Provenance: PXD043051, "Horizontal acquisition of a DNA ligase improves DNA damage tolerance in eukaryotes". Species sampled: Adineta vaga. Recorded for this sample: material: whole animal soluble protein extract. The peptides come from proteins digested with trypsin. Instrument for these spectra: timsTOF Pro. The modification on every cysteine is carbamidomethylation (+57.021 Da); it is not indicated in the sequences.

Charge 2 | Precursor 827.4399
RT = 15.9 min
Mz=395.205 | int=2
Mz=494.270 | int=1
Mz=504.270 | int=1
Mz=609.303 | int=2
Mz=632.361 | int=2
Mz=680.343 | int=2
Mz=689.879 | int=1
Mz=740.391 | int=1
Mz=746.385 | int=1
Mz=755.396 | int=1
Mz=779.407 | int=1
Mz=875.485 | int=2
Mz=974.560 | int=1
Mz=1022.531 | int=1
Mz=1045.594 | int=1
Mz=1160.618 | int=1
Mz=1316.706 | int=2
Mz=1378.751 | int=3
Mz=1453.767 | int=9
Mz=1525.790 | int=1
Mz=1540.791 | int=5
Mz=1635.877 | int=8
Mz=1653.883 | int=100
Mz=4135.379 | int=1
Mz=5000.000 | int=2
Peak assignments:
| m/z | ion |
|---|---|
| 504.270 | y4 |
| 632.361 | y5 +K |
| 875.485 | y7 +KD |
| 974.560 | y8 +V |
| 1045.594 | y9 +A |
| 1160.618 | y10 +D |
| 1316.706 | y12 +GV |
| 1453.767 | y13 +H |
| 1540.791 | y14 +S |
| 395.205 | b4 |
| 494.270 | b5 +V |
| 609.303 | b6 +D |
| 680.343 | b7 +A |
| 779.407 | b8 +V |
| 1022.531 | b10 +KD |
| 1378.751 | b13 +KVE |
| 689.879 | b13²⁺ |
| 1653.883 | parent |
Best hit: ISHGVDAVKDKVEEK
P(correct): 0.99
Elemental formula: C71H120N20O25; Calculated monoisotopic mass: 1652.8733 Da; Error: -4.9 ppm; Protein: Uncharacterized protein (EDS130_LOCUS9832, A0A814W8G8); Residues: 42-56